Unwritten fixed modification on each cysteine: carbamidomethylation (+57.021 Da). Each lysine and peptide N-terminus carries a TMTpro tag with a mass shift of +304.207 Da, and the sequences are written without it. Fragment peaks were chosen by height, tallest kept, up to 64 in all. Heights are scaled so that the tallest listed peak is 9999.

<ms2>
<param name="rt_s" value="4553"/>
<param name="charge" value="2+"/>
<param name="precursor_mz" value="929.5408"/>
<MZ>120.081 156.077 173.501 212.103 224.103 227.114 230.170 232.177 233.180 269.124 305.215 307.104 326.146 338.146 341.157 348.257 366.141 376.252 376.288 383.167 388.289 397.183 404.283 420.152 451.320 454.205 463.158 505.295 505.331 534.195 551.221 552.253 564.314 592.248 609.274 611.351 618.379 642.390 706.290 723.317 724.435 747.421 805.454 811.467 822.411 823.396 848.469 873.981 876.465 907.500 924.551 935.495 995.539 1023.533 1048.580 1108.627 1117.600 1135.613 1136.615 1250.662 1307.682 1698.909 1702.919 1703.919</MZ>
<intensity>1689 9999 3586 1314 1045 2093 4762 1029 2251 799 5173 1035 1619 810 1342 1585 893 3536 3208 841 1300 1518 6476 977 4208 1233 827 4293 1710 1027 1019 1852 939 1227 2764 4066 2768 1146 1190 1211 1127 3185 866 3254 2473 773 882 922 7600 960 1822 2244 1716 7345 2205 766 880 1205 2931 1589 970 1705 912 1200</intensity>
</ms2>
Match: VTHYFIDLNK
Estimated confidence: highly likely
Elemental formula: C75[13C]14H138N16[15N]4O22
Precursor mass error: +1.3 ppm
Share of listed intensity explained: 17%
Backbone bonds with an ion: 5 of 9
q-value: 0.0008
Source protein: Phytanoyl-CoA hydroxylase-interacting protein (Phyhip, Q568Z9)
Location: 34-43
Organism: Rattus norvegicus
Measured neutral mass: 1857.067 Da
Peak assignments: b1 (404.283), whole tag (305.215), y1 (451.320), a1 (376.288), b2 (505.331), imm. F (120.081), b3 (642.390), b4 (805.454)
Probable second peptide in the scan: VCGSNLLSICK (2+), giving b2 (564.314), y2 (611.351), y3 (724.435), y4 (811.467), b5 (822.411), y5 (924.551), b6 (935.495), b7 (1048.580), b8 (1135.613)

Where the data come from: The analysed material came from Rattus norvegicus. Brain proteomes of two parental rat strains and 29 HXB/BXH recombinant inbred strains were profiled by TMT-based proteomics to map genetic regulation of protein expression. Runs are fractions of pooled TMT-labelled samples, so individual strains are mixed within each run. Conditions of this sample: material: whole brain. The proteins were cleaved with trypsin. Fragmentation: HCD; instrument: Orbitrap Fusion.